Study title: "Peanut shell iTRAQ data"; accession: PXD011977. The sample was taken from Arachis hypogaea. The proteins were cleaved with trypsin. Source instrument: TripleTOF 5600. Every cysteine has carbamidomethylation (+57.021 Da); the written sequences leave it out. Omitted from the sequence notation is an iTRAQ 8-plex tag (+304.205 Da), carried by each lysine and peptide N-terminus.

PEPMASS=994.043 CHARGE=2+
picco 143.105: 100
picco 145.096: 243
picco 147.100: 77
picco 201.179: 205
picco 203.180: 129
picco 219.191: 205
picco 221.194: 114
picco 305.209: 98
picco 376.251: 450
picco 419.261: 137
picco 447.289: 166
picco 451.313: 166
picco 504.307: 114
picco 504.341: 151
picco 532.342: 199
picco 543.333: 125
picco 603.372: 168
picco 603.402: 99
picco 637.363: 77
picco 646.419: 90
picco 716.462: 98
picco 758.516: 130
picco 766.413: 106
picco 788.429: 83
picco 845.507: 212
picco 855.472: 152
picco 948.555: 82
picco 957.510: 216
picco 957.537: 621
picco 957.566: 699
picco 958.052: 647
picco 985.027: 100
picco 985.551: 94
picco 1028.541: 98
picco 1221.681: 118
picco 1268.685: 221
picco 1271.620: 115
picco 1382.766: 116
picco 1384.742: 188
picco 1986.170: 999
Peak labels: b1 = 376.251, b2 = 447.289, y1 = 451.313, b3 = 504.307, b4 = 603.372, b5 = 716.462, y4 = 766.413, b6 = 845.507, prec-H2O²⁺ = 985.027, y6 = 1028.541, y8 = 1271.620
Peptide call: AAGVLENFDEGEK
Probability: 99%
Other possibilities: none close
Chemical formula: C73[13C]14H139N21[15N]2O29 | Share of listed intensity explained: 22% | Measured neutral mass: 1986.071 Da | Order taken from the database: F8-D9, E10-E12